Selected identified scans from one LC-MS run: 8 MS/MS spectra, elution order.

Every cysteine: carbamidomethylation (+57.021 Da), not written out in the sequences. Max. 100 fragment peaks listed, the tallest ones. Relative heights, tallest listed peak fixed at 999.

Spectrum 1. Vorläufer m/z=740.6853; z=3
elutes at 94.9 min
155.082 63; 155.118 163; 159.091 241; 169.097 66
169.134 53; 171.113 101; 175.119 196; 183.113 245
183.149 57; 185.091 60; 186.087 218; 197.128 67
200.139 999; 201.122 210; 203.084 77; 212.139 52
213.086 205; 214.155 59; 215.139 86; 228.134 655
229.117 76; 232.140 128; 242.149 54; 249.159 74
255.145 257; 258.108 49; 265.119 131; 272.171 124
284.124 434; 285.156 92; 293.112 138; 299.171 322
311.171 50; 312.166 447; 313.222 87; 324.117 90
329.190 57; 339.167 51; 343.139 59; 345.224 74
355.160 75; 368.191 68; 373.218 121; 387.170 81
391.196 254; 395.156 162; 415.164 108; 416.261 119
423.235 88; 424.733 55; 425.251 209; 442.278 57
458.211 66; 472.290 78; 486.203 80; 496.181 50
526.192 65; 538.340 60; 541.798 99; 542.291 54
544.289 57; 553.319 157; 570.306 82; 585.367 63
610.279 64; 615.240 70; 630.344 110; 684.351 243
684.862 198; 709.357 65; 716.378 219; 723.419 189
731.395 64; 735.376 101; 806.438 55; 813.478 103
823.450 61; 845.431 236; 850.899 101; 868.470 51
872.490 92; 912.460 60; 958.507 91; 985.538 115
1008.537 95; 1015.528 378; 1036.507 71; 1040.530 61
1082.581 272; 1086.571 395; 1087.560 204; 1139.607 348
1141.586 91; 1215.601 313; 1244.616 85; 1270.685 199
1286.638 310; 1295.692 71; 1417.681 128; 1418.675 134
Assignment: NLYEPDAMAEAGIEYHAIGR (confident)
Monoisotopic mass: 2219.0317 Da
Matched intensity: 40%
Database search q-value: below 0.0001
Measured neutral mass: 2219.034 Da
Order taken from the database: N1-L2, P5-A7
Matched peaks: 175.119 (y1); 200.139 (a2); 228.134 (b2); 232.140 (y2); 242.149 (internal AGI); 258.108 (internal EAG); 284.124 (internal PDA); 345.224 (y3); 391.196 (b3); 415.164 (internal PDAM); 416.261 (y4); 486.203 (internal PDAMA); 553.319 (y5); 615.240 (internal PDAMAE); 709.357 (y13^2); 716.378 (y6); 845.431 (y7); 850.899 (y16^2); 958.507 (y8); 1015.528 (y9); 1086.571 (y10); 1215.601 (y11); 1286.638 (y12); 1417.681 (y13); 1418.675 (y13 isotope)
Further peaks fit a co-eluting peptide: GLGIGPGDEVIVTPR (2+), giving 171.113 (b2); 272.171 (y2); 373.218 (y3); 472.290 (y4); 585.367 (y5); 813.478 (y7); 1008.537 (b11); 1082.581 (y10); 1139.607 (y11)

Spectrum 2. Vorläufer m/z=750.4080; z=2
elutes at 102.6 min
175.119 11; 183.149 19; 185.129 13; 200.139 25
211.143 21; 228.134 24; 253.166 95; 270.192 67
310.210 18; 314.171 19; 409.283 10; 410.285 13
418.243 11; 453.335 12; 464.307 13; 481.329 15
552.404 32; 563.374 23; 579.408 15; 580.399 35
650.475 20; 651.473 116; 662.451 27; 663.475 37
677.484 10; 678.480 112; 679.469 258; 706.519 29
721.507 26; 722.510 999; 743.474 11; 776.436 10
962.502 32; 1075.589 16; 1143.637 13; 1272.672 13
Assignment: NLEDADVILVGVSR (fairly confident)
Monoisotopic mass: 1498.7991 Da
Matched intensity: 5%
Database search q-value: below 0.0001
Measured neutral mass: 1498.801 Da
Order taken from the database: N1-L2, D4-V7, I8-V10, G11-S13
Matched peaks: 175.119 (y1); 200.139 (a2); 228.134 (b2); 418.243 (y4); 743.474 (y7); 1143.637 (y11); 1272.672 (y12)

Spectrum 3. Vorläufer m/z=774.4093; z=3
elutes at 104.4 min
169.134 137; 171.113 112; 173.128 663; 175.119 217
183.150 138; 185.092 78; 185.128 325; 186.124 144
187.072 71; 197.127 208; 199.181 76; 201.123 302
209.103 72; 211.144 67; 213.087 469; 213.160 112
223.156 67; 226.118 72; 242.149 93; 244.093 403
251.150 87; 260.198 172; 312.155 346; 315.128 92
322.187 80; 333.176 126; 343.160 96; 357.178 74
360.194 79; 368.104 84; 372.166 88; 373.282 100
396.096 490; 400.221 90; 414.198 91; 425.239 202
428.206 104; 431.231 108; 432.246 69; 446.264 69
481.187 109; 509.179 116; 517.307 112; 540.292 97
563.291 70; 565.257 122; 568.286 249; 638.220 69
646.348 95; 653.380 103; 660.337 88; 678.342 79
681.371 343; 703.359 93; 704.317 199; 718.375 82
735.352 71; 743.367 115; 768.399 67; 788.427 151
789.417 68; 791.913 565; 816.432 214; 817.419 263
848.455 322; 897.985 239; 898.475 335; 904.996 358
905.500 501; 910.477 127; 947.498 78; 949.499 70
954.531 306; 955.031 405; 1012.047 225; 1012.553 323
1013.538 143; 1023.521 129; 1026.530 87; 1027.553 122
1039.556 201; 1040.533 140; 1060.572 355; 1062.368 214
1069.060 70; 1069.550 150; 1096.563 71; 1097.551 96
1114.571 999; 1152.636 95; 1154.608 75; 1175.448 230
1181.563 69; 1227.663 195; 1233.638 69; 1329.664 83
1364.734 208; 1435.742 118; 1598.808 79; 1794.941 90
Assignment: ALGGEVPVYAHLPTVLNEQGEK (confident)
Monoisotopic mass: 2320.2063 Da
Matched intensity: 37%
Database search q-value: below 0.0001
Measured neutral mass: 2320.206 Da
Order taken from the database: A1-L2, P7-V8, P13-V15, N17-Q19, E21-K22
Matched peaks: 185.128 (b2); 242.149 (b3); 244.093 (internal GGE); 315.128 (internal EQG); 322.187 (internal AHL); 333.176 (y3); 343.160 (internal GGEV); 357.178 (internal LNE); 372.166 (internal YAH); 400.221 (a5); 425.239 (internal EVPV); 428.206 (b5); 431.231 (internal PVYA); 568.286 (internal PVYAH); 681.371 (internal PVYAHL); 704.317 (y6); 718.375 (y13^2); 768.399 (p-18^3); 817.419 (y7); 897.985 (y16^2); 898.475 (y8-18); 947.498 (y17^2); 1012.047 (y18^2); 1012.553 (y18^2 isotope); 1023.521 (b20^2); 1040.533 (y19^2); 1069.060 (y20^2); 1096.563 (y10-18); 1097.551 (y10-17); 1114.571 (y10); 1227.663 (y11); 1364.734 (y12); 1435.742 (y13); 1598.808 (y14); 1794.941 (y16)
Further peaks fit a co-eluting peptide: VTPDVLIPRPDTEVAAEASLAR (3+), giving 175.119 (y1); 201.123 (b2); 517.307 (y5); 646.348 (y6); 788.427 (y8); 1329.664 (y13)

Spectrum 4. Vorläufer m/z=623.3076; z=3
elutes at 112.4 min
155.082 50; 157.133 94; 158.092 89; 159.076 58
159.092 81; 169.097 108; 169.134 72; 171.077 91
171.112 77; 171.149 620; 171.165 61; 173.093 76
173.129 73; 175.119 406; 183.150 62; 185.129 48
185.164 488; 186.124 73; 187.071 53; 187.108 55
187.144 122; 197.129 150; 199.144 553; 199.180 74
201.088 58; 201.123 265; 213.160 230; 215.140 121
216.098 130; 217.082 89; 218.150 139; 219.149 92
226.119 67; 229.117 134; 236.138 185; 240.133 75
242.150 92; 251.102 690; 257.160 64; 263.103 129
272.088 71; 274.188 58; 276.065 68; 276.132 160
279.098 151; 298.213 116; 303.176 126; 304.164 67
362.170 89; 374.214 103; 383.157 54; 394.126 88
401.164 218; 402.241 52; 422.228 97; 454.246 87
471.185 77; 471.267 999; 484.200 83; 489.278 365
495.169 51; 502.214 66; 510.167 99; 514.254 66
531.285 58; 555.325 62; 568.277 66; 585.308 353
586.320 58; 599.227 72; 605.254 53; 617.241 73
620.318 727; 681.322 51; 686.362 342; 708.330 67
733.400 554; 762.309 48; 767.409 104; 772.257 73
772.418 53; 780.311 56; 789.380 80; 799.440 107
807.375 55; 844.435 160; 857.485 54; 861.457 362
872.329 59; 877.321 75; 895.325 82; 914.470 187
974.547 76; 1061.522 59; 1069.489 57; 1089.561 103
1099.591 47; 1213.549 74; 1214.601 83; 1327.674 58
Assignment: VVVFDCSFDLTNPAAGR (confident)
Monoisotopic mass: 1866.8934 Da
Matched intensity: 33%
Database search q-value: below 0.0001
Measured neutral mass: 1866.901 Da
Order taken from the database: F4-S7, A15-G16
Matched peaks: 158.092 (y1-17); 171.149 (a2); 175.119 (y1); 199.144 (b2); 236.138 (y5^2); 240.133 (internal PAA); 298.213 (b3); 303.176 (y3); 362.170 (internal VFD); 374.214 (y4); 454.246 (y5-17); 471.267 (y5); 510.167 (internal FDCS); 568.277 (y6-17); 585.308 (y6); 686.362 (y7); 799.440 (y8); 807.375 (b7); 914.470 (y9); 1061.522 (y10)

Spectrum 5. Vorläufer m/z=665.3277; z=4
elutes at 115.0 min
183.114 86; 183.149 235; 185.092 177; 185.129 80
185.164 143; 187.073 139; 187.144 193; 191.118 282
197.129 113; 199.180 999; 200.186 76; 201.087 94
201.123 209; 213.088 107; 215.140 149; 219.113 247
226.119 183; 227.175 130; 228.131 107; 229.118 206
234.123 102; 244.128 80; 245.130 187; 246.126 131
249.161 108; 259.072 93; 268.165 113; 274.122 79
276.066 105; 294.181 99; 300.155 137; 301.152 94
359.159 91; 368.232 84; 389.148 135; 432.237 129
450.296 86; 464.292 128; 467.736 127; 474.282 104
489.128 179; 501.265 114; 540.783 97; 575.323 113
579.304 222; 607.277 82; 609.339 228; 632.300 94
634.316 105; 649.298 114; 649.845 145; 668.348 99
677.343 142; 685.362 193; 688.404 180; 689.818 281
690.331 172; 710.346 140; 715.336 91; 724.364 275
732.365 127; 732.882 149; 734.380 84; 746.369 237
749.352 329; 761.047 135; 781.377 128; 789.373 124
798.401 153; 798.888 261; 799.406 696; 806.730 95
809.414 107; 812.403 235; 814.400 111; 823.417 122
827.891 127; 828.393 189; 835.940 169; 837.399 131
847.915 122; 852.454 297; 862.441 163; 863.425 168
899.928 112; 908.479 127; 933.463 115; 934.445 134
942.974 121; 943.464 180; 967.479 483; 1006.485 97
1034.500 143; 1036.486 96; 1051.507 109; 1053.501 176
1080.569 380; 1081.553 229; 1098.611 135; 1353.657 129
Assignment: GKDIFVEAHHEDLYAAIDCLVDK (fairly confident)
Monoisotopic mass: 2657.2796 Da
Matched intensity: 13%
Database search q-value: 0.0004
Measured neutral mass: 2657.282 Da
Order taken from the database: G1-D3, I4-A8, H9-E11, C19-K23
Matched peaks: 244.128 (y2-18); 301.152 (b3); 632.300 (b11^2); 634.316 (y5); 689.818 (b12^2); 746.369 (b13^2); 749.352 (y6); 827.891 (b14^2); 828.393 (b14^2 isotope); 862.441 (y7); 863.425 (b15^2); 899.928 (y15^2); 933.463 (y8)

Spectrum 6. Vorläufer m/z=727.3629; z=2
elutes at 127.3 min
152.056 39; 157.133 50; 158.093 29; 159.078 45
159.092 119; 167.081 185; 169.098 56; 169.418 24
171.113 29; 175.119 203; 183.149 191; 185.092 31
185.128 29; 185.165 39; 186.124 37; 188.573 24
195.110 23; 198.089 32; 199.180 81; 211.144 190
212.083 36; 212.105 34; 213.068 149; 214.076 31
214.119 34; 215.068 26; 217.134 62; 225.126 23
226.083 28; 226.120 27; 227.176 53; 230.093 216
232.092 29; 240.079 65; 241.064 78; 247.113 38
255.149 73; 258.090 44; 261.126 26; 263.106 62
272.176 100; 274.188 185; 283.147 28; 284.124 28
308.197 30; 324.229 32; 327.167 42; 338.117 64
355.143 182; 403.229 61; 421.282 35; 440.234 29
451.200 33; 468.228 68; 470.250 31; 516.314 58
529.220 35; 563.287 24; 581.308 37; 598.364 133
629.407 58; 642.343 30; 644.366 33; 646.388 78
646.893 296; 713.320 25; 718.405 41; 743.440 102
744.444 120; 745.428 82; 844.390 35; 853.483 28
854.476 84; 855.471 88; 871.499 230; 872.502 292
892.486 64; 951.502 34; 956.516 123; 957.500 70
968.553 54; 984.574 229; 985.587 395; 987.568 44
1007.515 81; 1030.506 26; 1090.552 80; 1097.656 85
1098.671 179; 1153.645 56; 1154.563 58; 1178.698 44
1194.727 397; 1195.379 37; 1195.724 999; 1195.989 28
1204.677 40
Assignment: WLM(ox)DFTENLIR (fairly confident)
Monoisotopic mass: 1452.7071 Da
Matched intensity: 10%
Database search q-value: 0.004
Measured neutral mass: 1452.711 Da
Order taken from the database: W1-L2, E7-I10
Matched peaks: 158.093 (y1-17); 159.092 (W immonium); 175.119 (y1); 272.176 (a2); 644.366 (y5); 745.428 (y6); 892.486 (y7); 1007.515 (y8); 1090.552 (y9-64); 1154.563 (y9)

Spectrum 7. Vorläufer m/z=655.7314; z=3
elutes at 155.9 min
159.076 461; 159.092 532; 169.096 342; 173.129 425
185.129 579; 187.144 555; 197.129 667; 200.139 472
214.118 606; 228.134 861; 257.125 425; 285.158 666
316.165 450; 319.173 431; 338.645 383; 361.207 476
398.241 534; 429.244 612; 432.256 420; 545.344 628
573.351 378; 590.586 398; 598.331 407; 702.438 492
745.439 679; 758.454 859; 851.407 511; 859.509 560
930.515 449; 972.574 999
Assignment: AAIAAIVLVGGVATGGVLLSGR (fairly confident)
Monoisotopic mass: 1964.1782 Da
Matched intensity: 34%
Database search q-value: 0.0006
Measured neutral mass: 1964.172 Da
Order taken from the database: A1-A5, I6-A13, G15-V17, S20-R22
Matched peaks: 214.118 (internal VGG); 228.134 (internal GVA); 285.158 (internal GGVA); 319.173 (y3); 398.241 (b5); 432.256 (y4); 545.344 (y5); 758.454 (y8); 859.509 (y9)

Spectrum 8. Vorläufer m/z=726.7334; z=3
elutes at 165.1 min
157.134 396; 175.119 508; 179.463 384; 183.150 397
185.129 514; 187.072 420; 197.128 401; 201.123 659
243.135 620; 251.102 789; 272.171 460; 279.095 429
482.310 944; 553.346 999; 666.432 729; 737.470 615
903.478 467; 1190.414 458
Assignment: ELMDLLQAGELDLAIAPLPR (fairly confident)
Monoisotopic mass: 2177.1766 Da
Matched intensity: 61%
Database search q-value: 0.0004
Measured neutral mass: 2177.178 Da
Order taken from the database: E1-L2, M3-L13, P17-L18
Matched peaks: 157.134 (internal LA-28); 175.119 (y1); 185.129 (internal LA); 187.072 (internal GE); 243.135 (b2); 272.171 (y2); 482.310 (y4); 553.346 (y5); 666.432 (y6); 737.470 (y7)

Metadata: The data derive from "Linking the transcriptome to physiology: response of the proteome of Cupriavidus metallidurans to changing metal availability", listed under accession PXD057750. Sample origin: Cupriavidus metallidurans CH34. Cupriavidus metallidurans CH34 and its plasmid-free derivative AE104 were challenged with a toxic metal mix or starved of metals with EDTA and compared with untreated controls. Label-free bottom-up proteomics measured the proteome changes after 3 hours (1.5 cell duplications), in soluble and membrane fractions. For digestion, trypsin was used. Instrument = Orbitrap Exploris 480; fragmentation = HCD.